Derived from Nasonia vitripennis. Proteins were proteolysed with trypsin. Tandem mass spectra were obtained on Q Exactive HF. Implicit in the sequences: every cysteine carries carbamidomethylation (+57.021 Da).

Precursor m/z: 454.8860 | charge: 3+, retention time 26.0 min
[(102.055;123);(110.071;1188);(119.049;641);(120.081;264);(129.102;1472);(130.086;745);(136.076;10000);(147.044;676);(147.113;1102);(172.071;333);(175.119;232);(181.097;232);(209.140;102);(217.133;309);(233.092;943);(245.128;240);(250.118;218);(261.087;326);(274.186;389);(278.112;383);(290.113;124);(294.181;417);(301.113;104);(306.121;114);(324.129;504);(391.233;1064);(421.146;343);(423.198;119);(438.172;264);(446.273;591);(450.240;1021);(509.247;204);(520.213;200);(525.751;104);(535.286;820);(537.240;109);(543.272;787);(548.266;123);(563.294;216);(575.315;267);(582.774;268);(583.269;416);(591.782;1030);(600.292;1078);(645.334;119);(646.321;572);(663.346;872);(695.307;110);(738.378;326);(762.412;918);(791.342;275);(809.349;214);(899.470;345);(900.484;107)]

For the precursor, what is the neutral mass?
1361.636 Da = 3 × (m/z − 1.00728).

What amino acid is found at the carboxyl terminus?
Residue: lysine (K).

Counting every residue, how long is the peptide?
Number of residues: 12.

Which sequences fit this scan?
  YNGEHVQGSPFK (firm, 99%)

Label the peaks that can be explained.
102.055 [imm E]; 110.071 [imm H]; 120.081 [imm F]; 129.102 [y1-H2O]; 130.086 [y1-NH3]; 136.076 [imm Y]; 147.113 [y1]; 172.071 [internal NG]; 217.133 [internal PF-CO]; 245.128 [internal PF]; 250.118 [a2]; 261.087 [b2-NH3]; 278.112 [b2]; 294.181 [y2]; 301.113 [internal NGE]; 306.121 [internal GEH-H2O]; 324.129 [internal GEH]; 391.233 [y3]; 423.198 [internal GEHV]; 438.172 [internal NGEH]; 450.240 [y8++]; 535.286 [y5]; 543.272 [y10++]; 591.782 [y11-NH3++]; 600.292 [y11++]; 645.334 [y6-H2O]; 646.321 [y6-NH3]; 663.346 [y6]; 762.412 [y7]; 899.470 [y8]

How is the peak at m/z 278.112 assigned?
The peak at m/z 278.112 is the ion b2, which here means the first 2 residues (YN), charge 1+.

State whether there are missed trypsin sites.
It has none.